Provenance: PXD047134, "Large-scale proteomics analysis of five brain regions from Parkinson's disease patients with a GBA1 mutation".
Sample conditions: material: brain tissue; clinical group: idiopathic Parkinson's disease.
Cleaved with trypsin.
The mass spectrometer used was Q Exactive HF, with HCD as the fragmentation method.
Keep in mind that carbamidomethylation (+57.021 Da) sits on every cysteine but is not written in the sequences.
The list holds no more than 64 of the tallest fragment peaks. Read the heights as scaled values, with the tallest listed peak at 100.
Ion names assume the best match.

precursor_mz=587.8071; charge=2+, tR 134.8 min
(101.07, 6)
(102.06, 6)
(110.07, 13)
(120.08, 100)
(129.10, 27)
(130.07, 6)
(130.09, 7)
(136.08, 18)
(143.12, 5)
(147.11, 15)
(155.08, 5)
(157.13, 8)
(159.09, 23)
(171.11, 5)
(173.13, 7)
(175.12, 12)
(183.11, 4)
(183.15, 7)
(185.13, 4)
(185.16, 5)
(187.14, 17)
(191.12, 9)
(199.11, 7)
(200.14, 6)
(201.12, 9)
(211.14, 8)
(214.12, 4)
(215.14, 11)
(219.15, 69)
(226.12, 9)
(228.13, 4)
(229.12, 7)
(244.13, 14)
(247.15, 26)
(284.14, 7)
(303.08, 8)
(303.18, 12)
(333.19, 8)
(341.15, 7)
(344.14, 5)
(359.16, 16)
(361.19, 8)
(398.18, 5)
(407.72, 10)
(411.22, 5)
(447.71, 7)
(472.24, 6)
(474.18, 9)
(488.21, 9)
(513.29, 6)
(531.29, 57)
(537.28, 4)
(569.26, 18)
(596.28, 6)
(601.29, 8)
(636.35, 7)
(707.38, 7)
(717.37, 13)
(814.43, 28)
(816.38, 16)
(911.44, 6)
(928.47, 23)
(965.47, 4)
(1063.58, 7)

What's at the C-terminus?
Lysine [K].

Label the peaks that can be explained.
y1+ = 147.11, y2+ = 333.19, y4+ = 531.29, y5+ = 717.37, y6+ = 814.43, y6++ = 407.72, y7+ = 928.47, b2+ = 247.15, b3+ = 361.19, y1-H2O+ = 129.10, y1-NH3+ = 130.09, y4-H2O+ = 513.29, y7-NH3+ = 911.44, a2+ = 219.15, int(PT-CO) = 171.11, int(PT) = 199.11, int(VN) = 214.12, int(PW) = 284.14, int(NPW) = 398.18, imm. F = 120.08, imm. W = 159.09

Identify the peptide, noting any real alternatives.
FVNPWPTWK (0.99)